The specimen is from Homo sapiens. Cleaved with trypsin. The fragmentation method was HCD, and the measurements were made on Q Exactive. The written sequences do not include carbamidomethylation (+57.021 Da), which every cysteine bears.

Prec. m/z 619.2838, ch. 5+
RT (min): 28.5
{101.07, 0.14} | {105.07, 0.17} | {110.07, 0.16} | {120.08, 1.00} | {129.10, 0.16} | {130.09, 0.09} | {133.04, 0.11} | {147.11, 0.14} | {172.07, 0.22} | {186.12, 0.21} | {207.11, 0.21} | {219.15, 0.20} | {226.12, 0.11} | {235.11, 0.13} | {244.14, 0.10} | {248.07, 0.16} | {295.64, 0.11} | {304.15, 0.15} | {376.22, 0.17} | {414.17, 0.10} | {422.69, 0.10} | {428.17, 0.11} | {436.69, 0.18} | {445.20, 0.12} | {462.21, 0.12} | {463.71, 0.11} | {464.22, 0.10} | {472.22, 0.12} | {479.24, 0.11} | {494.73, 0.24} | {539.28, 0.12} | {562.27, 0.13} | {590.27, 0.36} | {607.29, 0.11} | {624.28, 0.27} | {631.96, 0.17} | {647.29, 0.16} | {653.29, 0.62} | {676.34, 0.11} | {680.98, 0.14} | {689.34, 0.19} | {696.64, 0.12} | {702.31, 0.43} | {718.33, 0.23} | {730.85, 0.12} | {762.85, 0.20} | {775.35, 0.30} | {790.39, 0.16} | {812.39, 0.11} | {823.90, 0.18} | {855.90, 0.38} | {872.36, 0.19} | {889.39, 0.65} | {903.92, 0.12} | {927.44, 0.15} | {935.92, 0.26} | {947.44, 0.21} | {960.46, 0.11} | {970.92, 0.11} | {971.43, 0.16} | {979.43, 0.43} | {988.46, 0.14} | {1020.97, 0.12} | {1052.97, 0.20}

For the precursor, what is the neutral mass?
Taking the proton mass 1.00728 off the m/z and then multiplying by 5 gives 3091.383 Da.

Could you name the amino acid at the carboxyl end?
K (lysine).

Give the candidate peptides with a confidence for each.
SRW[+31.9898]QQGNVFSCSVM[+15.9949]HEALHNHYTQK [good]

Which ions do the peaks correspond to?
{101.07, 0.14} immonium Q | {105.07, 0.17} unknown | {110.07, 0.16} immonium H | {120.08, 1.00} immonium F | {129.10, 0.16} y1-H2O | {130.09, 0.09} y1-NH3 | {133.04, 0.11} immonium C(cam) | {147.11, 0.14} y1 | {172.07, 0.22} GN internal | {186.12, 0.21} unknown | {207.11, 0.21} FS-CO internal | {219.15, 0.20} unknown | {226.12, 0.11} y5³⁺ | {235.11, 0.13} FS internal | {244.14, 0.10} b2 | {248.07, 0.16} SC internal | {295.64, 0.11} b4²⁺ | {304.15, 0.15} unknown | {376.22, 0.17} y3 | {414.17, 0.10} unknown | {422.69, 0.10} unknown | {428.17, 0.11} unknown | {436.69, 0.18} b7-NH3²⁺ | {445.20, 0.12} b7²⁺ | {462.21, 0.12} b3 | {463.71, 0.11} unknown | {464.22, 0.10} y7²⁺ | {472.22, 0.12} unknown | {479.24, 0.11} unknown | {494.73, 0.24} b8²⁺ | {539.28, 0.12} y4 | {562.27, 0.13} a4 | {590.27, 0.36} b4 | {607.29, 0.11} unknown | {624.28, 0.27} y15³⁺ | {631.96, 0.17} unknown | {647.29, 0.16} unknown | {653.29, 0.62} y16³⁺ | {676.34, 0.11} y5 | {680.98, 0.14} unknown | {689.34, 0.19} y11²⁺ | {696.64, 0.12} unknown | {702.31, 0.43} y17³⁺ | {718.33, 0.23} b5 | {730.85, 0.12} y12-CH4SO²⁺ | {762.85, 0.20} y12²⁺ | {775.35, 0.30} b6 | {790.39, 0.16} y6 | {812.39, 0.11} y13²⁺ | {823.90, 0.18} y14-CH4SO²⁺ | {855.90, 0.38} y14²⁺ | {872.36, 0.19} b7-NH3 | {889.39, 0.65} b7 | {903.92, 0.12} y15-CH4SO²⁺ | {927.44, 0.15} y7 | {935.92, 0.26} y15²⁺ | {947.44, 0.21} y16-CH4SO²⁺ | {960.46, 0.11} a8 | {970.92, 0.11} y16-NH3²⁺ | {971.43, 0.16} b8-NH3 | {979.43, 0.43} y16²⁺ | {988.46, 0.14} b8 | {1020.97, 0.12} y17-CH4SO²⁺ | {1052.97, 0.20} y17²⁺

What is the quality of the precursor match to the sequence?
The m/z should be 619.2828 in theory, so the error is +1.6 ppm.

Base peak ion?
The peak at m/z 120.08 is assigned to immonium F, which represents the immonium ion of phenylalanine.

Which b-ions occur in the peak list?
b2, b3, b4, b5, b6, b7 and b8.

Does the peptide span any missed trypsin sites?
n = 1; after R2.